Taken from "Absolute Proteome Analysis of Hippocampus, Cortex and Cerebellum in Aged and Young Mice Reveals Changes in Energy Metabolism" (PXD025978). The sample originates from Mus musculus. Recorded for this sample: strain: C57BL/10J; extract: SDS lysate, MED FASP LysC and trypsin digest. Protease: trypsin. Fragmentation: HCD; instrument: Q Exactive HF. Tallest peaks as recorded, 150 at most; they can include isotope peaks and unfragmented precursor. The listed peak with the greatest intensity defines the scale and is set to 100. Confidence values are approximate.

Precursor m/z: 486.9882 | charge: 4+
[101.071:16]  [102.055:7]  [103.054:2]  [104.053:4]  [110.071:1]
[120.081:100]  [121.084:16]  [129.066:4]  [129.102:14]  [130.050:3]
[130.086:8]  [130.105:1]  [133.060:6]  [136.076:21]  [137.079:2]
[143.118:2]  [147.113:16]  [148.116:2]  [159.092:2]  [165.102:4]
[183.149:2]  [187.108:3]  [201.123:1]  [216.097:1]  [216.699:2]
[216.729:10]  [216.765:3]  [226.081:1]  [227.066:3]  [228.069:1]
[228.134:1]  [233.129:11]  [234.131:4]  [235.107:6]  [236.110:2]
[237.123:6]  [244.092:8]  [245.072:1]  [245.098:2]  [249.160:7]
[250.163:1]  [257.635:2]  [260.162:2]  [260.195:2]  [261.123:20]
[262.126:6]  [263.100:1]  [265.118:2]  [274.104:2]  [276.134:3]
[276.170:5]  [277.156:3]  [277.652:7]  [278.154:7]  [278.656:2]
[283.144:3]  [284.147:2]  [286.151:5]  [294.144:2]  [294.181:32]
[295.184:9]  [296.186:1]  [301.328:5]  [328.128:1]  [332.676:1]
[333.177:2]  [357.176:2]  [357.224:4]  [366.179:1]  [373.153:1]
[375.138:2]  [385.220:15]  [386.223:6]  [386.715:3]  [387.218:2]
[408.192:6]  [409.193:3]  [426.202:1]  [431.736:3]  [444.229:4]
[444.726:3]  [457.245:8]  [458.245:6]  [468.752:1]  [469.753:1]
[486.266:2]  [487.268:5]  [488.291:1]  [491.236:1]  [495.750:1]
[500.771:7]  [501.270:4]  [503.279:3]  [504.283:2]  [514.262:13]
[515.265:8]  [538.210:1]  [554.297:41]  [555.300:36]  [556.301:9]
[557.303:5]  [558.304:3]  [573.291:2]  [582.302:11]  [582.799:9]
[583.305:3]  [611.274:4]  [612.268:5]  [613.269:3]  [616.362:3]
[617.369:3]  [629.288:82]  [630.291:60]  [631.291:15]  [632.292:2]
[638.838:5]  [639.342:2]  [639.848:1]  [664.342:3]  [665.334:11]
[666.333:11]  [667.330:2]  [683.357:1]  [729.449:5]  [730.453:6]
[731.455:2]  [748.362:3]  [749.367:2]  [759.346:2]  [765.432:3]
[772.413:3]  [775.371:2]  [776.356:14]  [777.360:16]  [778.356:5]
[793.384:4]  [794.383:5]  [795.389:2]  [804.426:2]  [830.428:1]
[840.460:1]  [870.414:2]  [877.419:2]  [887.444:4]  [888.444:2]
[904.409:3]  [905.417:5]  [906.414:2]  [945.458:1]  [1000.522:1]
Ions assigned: 101.07 imm(Q), 102.06 imm(E), 104.05 imm(M), 110.07 imm(H), 120.08 imm(F), 121.08 imm(F) isotope, 129.10 y1-H2O, 130.09 y1-NH3, 130.11 y1-H2O isotope, 136.08 imm(Y), 137.08 imm(Y) isotope, 147.11 y1, 148.12 y1 isotope, 237.12 a2, 265.12 b2, 274.10 internal GES, 276.17 y2-H2O, 277.16 y2-NH3, 294.14 a3, 294.18 y2, 295.18 y2 isotope, 296.19 y2 2nd isotope, 386.72 y6++, 387.22 y6++ isotope, 408.19 internal MLY, 409.19 internal MLY isotope, 444.23 y7++, 444.73 y7++ isotope, 500.77 y8++, 501.27 y8++ isotope, 538.21 b5, 573.29 y9-H2O++, 582.30 y9++, 582.80 y9++ isotope, 583.31 y9++ 2nd isotope, 638.84 y10++, 639.34 y10++ isotope, 639.85 y10++ 2nd isotope, 772.41 y6, 870.41 y7-NH3, 887.44 y7, 888.44 y7 isotope, 1000.52 y8
Top hit: TYGESMLYLDGQRHFK
Confidence in the match: 99%
Mods: none
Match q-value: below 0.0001
Residues whose order the peaks leave open: T1-Y2, G3-S5, G11-H14
Probable co-eluting peptide: REVEDFQPYFK (3+), giving 286.15 b2, 385.22 b3, 457.25 y3, 514.26 b4, 554.30 y4, 629.29 b5, 776.36 b6, 904.41 b7